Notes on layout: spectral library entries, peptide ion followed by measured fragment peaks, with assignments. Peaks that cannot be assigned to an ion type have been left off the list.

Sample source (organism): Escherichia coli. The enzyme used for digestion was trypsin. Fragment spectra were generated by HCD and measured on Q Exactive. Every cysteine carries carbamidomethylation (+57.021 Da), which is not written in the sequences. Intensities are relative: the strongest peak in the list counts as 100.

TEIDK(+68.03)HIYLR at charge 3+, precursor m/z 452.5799
102.055 14 E immonium
110.072 100 H immonium
136.076 28 Y immonium
158.093 11 y1-17
175.119 82 y1
203.103 88 a2
231.097 33 b2
288.203 32 y2
351.208 42 y5^2+
425.240 24 IDK(+68.03) internal
449.269 56 y6^2+
506.783 40 y7^2+
562.299 11 IDK(+68.03)H internal
563.326 35 y8^2+
564.351 69 y4
618.842 17 y9-18^2+
678.371 27 prec^2+
701.410 67 y5
897.528 13 y6
1012.555 23 y7
Certainty: high, 90%

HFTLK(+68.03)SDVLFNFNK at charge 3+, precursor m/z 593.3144
110.071 41 H immonium
120.081 77 F immonium
129.102 39 y1-18
130.086 5 y1-17
147.113 16 y1
185.165 12 VL-28 internal
203.066 17 SD internal
213.160 4 VL internal
234.123 16 FN-28 internal
244.128 15 y2-17
249.123 5 FT internal
257.140 30 a2
261.156 60 y2
262.119 61 FN internal
285.135 98 b2
302.135 11 SDV internal
348.198 39 b5^2+
368.172 11 b3-18
375.202 19 LFN internal
376.159 5 NFN internal
382.710 4 b6-18^2+
386.183 29 b3
391.199 10 y3-17
391.713 16 b6^2+
399.186 11 K(+68.03)SD internal
408.223 45 y3
409.184 12 FNF internal
440.218 6 b7-18^2+
481.255 24 b4-18
499.267 37 b4
505.239 13 y4-17
522.267 51 y4
652.307 5 y5-17
669.335 100 y5
695.387 41 b5
782.421 67 b6
879.435 15 b7-18
881.481 14 y7
897.446 81 b7
968.514 6 a8
978.492 4 b8-18
996.511 37 b8
1083.537 10 y9
Certainty: very high, 99%

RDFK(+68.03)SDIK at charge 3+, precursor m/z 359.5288
112.087 11 R-17 immonium
120.081 69 F immonium
129.102 92 y1-18
130.086 58 y1-17
147.113 100 y1
242.187 6 y2-18
255.109 11 b2-17
260.197 59 y2
272.136 42 b2
399.188 5 K(+68.03)SD internal
419.202 24 b3
462.256 34 y4
Certainty: very high, 99%

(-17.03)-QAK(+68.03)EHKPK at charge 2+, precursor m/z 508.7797
101.072 5 Q immonium
102.055 8 E immonium
110.072 97 H immonium
129.102 100 y1-18
130.087 24 y1-17
147.113 43 y1
155.082 6 a2
226.155 24 y2-18
244.166 64 y2
354.251 5 y3-18
372.260 19 y3
377.195 5 EHK-18 internal
379.198 30 b3
395.204 6 EHK internal
408.740 2 y6-18^2+
417.745 9 y6^2+
499.774 31 prec-18^2+
617.305 13 a5
638.364 11 y5
645.301 17 b5
773.395 34 b6
Certainty: very high, 99%

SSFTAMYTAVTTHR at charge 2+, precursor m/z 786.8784
110.072 17 H immonium
120.081 67 F immonium
136.076 54 Y immonium
158.093 11 y1-17
173.093 8 TA internal
175.119 100 y1
201.124 11 VT internal
231.114 10 FT-18 internal
249.124 8 FT internal
304.130 23 b3-18
405.175 11 b4-18
413.228 7 y3
423.189 7 b4
476.214 19 b5-18
494.226 8 b5
514.281 17 y4
613.348 13 y5
684.380 31 y6
768.406 20 y7-17
948.489 63 y8
1079.531 43 y9
1150.567 32 y10
1251.615 16 y11
Certainty: very high, 99%